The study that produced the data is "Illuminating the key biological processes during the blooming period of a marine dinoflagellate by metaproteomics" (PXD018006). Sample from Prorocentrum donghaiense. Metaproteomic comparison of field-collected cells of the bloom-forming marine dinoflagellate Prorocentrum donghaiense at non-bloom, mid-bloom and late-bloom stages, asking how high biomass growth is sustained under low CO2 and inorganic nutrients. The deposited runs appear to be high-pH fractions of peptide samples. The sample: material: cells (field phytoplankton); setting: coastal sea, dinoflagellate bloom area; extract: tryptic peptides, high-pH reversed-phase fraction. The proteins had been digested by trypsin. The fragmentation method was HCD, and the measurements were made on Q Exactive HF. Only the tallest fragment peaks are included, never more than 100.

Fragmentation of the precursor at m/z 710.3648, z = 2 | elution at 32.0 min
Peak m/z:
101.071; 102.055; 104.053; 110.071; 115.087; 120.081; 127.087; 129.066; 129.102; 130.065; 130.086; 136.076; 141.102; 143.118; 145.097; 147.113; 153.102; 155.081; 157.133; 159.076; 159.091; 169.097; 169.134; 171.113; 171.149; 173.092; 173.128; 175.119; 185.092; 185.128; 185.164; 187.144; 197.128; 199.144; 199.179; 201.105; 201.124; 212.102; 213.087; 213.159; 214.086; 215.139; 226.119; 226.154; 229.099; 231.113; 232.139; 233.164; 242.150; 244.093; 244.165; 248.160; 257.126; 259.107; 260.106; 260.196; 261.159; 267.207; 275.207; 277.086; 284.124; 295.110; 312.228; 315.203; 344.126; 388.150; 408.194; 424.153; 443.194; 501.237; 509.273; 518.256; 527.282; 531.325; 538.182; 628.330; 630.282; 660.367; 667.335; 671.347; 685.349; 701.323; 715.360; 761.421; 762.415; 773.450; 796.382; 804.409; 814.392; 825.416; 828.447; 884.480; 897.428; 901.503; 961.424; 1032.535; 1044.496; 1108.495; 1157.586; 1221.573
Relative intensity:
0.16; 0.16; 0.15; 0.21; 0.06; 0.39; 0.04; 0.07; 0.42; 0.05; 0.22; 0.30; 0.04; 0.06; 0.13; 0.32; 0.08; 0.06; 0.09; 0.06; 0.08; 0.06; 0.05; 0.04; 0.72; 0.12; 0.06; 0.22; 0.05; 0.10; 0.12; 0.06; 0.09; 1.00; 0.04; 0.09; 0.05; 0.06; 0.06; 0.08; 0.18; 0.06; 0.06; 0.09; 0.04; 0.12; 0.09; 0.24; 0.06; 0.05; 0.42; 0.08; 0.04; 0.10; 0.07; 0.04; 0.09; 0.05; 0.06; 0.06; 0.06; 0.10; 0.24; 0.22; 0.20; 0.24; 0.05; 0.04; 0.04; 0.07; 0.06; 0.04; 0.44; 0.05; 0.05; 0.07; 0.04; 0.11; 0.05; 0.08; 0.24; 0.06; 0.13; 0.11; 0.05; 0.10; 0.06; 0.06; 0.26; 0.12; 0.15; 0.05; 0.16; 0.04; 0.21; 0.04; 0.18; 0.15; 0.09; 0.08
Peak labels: -
Match: none found
Observed mass: 1418.715 Da